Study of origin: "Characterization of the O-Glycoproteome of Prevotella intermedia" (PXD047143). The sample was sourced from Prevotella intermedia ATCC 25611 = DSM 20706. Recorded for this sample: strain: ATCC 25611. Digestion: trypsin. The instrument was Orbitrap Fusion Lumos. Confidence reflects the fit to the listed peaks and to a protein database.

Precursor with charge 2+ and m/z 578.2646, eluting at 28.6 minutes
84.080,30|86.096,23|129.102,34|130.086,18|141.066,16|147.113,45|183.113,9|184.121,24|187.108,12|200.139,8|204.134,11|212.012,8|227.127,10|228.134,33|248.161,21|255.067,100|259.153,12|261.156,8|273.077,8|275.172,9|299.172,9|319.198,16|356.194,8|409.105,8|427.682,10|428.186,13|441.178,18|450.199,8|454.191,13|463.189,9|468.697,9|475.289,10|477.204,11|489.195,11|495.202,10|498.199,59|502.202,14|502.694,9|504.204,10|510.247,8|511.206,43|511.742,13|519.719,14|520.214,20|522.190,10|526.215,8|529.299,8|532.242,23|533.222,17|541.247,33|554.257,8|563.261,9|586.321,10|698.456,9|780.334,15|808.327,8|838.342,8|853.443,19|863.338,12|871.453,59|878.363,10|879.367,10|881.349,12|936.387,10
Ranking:
1) LNASLEGVATK with an iron(III) ion in place of three protons (+52.911 Da) (unlocalised)	90%
Precursor neutral mass: 1154.515 Da
Fragment ions:
mz,ion
147.113,y1+
129.102,y1-H2O+
228.134,b2+
84.080,immonium K-NH3
86.096,immonium L/I
248.161,y2+
130.086,y1-NH3+
319.198,y3+
475.289,y5+
299.172,b3+
200.139,a2+